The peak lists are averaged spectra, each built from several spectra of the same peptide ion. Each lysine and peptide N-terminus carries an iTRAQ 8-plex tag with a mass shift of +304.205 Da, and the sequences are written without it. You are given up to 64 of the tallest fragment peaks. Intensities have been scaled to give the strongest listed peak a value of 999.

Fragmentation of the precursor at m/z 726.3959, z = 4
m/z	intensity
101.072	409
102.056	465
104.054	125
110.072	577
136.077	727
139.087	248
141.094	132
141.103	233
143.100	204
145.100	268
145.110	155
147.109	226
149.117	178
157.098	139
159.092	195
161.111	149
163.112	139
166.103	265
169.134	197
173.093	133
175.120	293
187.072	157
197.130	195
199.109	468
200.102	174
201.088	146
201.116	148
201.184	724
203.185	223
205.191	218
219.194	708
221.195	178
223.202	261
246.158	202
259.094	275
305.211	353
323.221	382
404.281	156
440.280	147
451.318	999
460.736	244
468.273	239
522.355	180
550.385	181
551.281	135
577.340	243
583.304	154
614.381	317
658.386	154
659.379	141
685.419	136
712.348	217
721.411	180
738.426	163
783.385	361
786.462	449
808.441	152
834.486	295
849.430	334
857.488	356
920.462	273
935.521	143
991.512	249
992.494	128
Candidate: GEATADAAQSDALLSLGGAITAYK (confidence 90%)
Formula: C112[13C]14H208N32[15N]2O43
Share of listed intensity explained: 26%
Bonds covered: 6 of 23
Organism: Escherichia coli
Order not fixed by the main ion series: G1-D6, A8-I20
Fragment assignments:
mz,ion
451.318,y1
614.381,y2
685.419,y3
786.462,y4
849.430,b6
920.462,b7
101.072,immonium Q
102.056,immonium E
136.077,immonium Y
305.211,whole tag

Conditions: Organism of origin: Escherichia coli. Fragmentation by HCD.